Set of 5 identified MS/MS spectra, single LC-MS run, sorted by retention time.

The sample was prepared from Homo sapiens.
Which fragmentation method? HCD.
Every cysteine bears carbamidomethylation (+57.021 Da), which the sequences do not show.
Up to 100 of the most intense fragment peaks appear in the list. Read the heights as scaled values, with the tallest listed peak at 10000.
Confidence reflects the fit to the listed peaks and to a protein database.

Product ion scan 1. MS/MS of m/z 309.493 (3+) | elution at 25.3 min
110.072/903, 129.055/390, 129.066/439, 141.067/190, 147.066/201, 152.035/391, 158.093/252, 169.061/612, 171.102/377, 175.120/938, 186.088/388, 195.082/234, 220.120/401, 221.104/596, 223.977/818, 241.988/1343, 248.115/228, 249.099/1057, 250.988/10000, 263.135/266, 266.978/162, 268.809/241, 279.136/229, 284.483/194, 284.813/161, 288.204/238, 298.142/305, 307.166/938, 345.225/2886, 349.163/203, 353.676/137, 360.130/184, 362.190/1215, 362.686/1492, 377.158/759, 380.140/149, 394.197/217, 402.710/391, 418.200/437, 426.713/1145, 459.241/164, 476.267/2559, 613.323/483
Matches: {"GQQHMGIR": "99%"}
Annotation:
immonium H 110.072
a2 158.093
b2-NH3 169.061
y1 175.120
b2 186.088
y2 288.204
y5^2 307.166
y3 345.225
y6-NH3^2 362.686
y7-NH3^2 426.713
y4-NH3 459.241
y4 476.267
y5 613.323

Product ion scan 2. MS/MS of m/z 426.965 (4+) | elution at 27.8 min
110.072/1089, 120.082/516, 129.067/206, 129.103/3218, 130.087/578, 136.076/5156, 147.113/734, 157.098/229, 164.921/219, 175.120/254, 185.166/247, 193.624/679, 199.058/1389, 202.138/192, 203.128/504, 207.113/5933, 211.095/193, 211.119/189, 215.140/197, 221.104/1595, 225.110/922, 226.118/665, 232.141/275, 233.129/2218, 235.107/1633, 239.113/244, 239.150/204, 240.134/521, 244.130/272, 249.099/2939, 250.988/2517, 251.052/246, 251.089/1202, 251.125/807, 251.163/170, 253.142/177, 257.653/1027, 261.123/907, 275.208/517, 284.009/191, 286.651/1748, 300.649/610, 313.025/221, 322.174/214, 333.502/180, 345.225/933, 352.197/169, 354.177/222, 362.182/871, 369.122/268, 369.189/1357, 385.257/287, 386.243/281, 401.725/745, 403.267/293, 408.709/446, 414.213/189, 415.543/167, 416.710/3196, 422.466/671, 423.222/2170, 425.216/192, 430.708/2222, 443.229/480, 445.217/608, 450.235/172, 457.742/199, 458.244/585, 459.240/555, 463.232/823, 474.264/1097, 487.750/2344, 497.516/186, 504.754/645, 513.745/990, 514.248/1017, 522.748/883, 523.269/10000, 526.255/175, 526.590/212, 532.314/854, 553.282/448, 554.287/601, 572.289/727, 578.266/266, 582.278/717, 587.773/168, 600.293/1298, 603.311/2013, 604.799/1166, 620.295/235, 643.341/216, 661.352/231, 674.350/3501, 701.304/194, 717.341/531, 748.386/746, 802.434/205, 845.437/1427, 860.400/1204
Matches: {"[Gln->pyro-Glu]-QHLTHPYPSEEQKK": "99%"}
Annotation:
immonium H 110.072
y1-H2O 129.103
y1-NH3 130.087
immonium Y 136.076
y1 147.113
y3-NH3^2 193.624
y3^2 202.138
a2 221.104
b2 249.099
y4-H2O^2 257.653
y2 275.208
b5^2 300.649
y5-H2O^2 322.174
internal HLT 352.197
b3 362.182
y9^3 369.189
y3-H2O 385.257
y3-NH3 386.243
y3 403.267
y7-H2O^2 414.213
precursor-H2O^4 422.466
y7^2 423.222
b7^2 430.708
b4-H2O 445.217
b4 463.232
y8^2 504.754
b9-H2O^2 513.745
b9-H2O^2+i 514.248
b9^2 522.748
y4 532.314
y9^2 553.282
b10-H2O^2 578.266
b5-H2O 582.278
b5 600.293
y5-H2O 643.341
y5 661.352
y6 748.386
y7 845.437
b7 860.400

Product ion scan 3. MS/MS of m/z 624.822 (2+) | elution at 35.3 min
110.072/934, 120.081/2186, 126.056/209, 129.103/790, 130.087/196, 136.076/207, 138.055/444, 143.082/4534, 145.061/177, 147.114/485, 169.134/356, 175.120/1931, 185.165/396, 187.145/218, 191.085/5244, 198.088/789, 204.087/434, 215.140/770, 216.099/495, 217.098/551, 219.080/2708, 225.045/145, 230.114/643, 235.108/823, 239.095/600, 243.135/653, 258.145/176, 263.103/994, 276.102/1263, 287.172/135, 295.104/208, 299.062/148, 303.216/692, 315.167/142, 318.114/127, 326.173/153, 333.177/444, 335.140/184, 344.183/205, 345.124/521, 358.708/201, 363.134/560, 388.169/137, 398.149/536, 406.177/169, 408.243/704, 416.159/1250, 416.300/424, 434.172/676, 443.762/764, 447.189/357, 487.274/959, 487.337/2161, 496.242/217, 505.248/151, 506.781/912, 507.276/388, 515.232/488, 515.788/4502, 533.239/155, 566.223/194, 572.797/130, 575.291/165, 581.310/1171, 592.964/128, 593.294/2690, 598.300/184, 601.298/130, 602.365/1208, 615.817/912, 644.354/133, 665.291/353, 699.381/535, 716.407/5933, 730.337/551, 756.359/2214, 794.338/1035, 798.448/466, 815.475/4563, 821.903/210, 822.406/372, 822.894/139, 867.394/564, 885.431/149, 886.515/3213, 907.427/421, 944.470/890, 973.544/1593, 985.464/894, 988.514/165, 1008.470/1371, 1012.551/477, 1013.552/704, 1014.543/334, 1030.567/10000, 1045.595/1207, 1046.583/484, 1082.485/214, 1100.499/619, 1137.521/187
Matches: {"SMGSAVNDALKR": "99%"}
Species: Homo sapiens
Annotation:
internal GS 145.061
y1 175.120
a2 191.085
internal GSA-H2O 198.088
internal GSA 216.099
b2 219.080
internal SAV 258.145
b3 276.102
y2 303.216
internal GSAV 315.167
a4 335.140
b4-H2O 345.124
y6^2 358.708
b4 363.134
a5 406.177
y7^2 408.243
b5-H2O 416.159
y3 416.300
b5 434.172
y8^2 443.762
y9^2 487.274
y4 487.337
a6 505.248
y10-H2O^2 506.781
y10-NH3^2 507.276
b6-H2O 515.232
y10^2 515.788
b6 533.239
y11-NH3^2 572.797
y11^2 581.310
y5 602.365
precursor-H2O^2 615.817
y6-NH3 699.381
y6 716.407
y7-NH3 798.448
y7 815.475
y8 886.515
y9 973.544
y10-H2O 1012.551
y10 1030.567

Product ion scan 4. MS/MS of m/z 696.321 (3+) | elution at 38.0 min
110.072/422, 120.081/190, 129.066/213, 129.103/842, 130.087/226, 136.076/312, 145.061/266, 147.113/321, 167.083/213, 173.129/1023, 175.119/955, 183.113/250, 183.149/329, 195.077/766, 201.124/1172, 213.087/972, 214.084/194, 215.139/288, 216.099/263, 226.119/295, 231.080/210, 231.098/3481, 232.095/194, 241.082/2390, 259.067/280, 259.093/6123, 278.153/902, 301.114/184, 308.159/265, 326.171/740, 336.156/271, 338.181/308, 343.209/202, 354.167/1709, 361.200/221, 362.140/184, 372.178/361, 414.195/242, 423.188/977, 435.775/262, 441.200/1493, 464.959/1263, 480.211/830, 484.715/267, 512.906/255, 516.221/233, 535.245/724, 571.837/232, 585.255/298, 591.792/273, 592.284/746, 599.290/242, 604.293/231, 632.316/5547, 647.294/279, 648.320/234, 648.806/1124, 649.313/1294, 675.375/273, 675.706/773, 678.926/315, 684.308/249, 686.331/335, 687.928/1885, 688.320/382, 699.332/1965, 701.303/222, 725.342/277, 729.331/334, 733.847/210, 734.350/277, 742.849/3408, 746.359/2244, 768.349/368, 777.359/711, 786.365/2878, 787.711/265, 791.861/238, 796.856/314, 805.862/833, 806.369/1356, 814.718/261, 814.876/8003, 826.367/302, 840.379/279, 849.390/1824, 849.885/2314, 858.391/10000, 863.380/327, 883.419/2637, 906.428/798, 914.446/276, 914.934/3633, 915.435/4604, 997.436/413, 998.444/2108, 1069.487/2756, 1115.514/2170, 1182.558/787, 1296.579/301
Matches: {"EELSGSSTNLADHNPSSWR": "99%"}
Species: Homo sapiens
Annotation:
immonium H 110.072
internal SG 145.061
internal LS-CO 173.129
y1 175.119
internal LS-H2O 183.113
internal LS 201.124
internal SGS-H2O 214.084
internal TN 216.099
a2 231.098
internal SGS 232.095
b2-H2O 241.082
b2 259.093
b3-H2O 354.167
y2 361.200
b3 372.178
b4-H2O 441.200
y9^2 535.245
b6-H2O 585.255
y10^2 591.792
y5 632.316
y11^2 648.806
y11^2+i 649.313
y12^2 699.332
y6-NH3 729.331
y13-H2O^2 733.847
y13-H2O^2+i 734.350
y13^2 742.849
y6 746.359
y14-H2O^2 777.359
y14^2 786.365
y15-NH3^2 806.369
y15^2 814.876
y16-H2O^2 849.390
y16-NH3^2 849.885
y16^2 858.391
y7 883.419
y17-NH3^2 906.428
y17^2 914.934
y17^2+i 915.435
y8 998.444
y9 1069.487
y10 1182.558

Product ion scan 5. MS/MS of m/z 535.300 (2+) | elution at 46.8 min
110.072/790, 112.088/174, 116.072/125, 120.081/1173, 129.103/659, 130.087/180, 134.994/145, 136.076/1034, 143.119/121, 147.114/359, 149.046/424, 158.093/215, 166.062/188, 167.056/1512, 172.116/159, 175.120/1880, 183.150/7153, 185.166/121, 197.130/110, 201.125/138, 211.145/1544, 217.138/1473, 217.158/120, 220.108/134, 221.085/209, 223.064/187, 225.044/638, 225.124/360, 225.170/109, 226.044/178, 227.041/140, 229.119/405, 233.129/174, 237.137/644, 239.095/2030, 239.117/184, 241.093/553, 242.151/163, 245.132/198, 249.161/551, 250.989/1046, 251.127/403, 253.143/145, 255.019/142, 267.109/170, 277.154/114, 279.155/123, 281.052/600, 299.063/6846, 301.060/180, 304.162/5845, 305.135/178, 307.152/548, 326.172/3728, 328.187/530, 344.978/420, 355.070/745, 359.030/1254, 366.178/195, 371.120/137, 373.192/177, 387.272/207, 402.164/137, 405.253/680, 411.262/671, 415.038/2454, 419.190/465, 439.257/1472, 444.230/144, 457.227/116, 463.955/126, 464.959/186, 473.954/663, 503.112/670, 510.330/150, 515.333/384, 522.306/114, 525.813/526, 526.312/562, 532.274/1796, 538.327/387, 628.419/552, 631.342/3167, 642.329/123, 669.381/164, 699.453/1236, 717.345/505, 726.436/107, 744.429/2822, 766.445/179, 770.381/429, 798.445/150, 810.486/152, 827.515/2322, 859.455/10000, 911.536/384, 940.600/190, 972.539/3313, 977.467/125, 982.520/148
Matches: {"PIDLVIDER": "99%"}
Species: Homo sapiens
Annotation:
immonium R-NH3 112.088
y1-NH3 158.093
y1 175.120
a2 183.150
internal ID-CO 201.125
b2 211.145
internal ID 229.119
y2 304.162
b3 326.172
internal DLV 328.187
y3-NH3 402.164
a4 411.262
y3 419.190
b4 439.257
a5 510.330
y4 532.274
b5 538.327
y5 631.342
y6 744.429
y7 859.455
y8 972.539